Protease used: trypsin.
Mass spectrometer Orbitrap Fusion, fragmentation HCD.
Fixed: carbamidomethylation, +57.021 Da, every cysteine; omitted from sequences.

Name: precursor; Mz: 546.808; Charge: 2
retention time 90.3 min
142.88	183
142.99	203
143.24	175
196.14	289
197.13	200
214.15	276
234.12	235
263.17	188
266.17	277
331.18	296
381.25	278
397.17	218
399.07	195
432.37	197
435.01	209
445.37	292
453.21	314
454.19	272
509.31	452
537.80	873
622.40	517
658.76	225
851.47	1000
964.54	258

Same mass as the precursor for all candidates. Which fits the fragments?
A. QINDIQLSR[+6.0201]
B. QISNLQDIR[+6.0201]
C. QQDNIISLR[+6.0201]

Answer: A

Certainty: 99%
Labelled peaks: 851.47 [y7], 537.80 [parent-H2O²⁺], 622.40 [y5], 509.31 [y4], 453.21 [b4-H2O], 381.25 [y3], 214.15 [a2], 454.19 [b4-NH3], 964.54 [y8]